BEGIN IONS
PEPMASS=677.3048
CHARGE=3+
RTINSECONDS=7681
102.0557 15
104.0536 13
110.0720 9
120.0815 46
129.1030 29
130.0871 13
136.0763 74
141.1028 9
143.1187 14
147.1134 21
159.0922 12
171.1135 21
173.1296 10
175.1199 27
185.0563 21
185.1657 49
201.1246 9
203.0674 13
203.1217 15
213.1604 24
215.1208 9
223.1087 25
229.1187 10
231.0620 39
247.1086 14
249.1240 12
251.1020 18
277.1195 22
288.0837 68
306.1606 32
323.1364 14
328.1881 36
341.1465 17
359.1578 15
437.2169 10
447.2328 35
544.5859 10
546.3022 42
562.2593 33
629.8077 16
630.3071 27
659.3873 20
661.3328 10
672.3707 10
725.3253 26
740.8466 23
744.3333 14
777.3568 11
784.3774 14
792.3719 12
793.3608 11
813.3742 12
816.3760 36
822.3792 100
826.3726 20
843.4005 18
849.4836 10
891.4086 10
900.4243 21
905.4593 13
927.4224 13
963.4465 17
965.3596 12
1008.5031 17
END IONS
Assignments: 175.1199 = y1+; 447.2328 = y4+; 562.2593 = y5+; 725.3253 = y6+; 826.3726 = y7+; 927.4224 = y8+; 740.8466 = y12++; 822.3792 = y13++; 900.4243 = y15++; 231.0620 = b2+; 288.0837 = b3+; 813.3742 = y13-H2O++; 203.0674 = a2+; 223.1087 = int YS-CO; 249.1240 = int FT; 251.1020 = int YS; 120.0815 = F immonium; 136.0763 = Y immonium
Proposed sequence: DDGVYSRYFTTYDTNGR
Match confidence: confident, 99%
Modified residues: none
Elemental formula: C88H124N24O32
Calculated mass: 2028.8813 Da
Precursor error: +5.5 ppm
Share of listed intensity explained: 43%
Cleavages seen: 10 of 16
Protein: Calcium-activated chloride channel regulator 1 (CLCA1, A8K7I4)
Location: 654-670
Precursor neutral mass: 2028.893 Da

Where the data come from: The specimen is from Homo sapiens. Sample conditions: material: colorectal tissue, microdissected cells (FFPE); clinical group: adenoma. The proteins underwent trypsin digestion. Fragmentation method: HCD.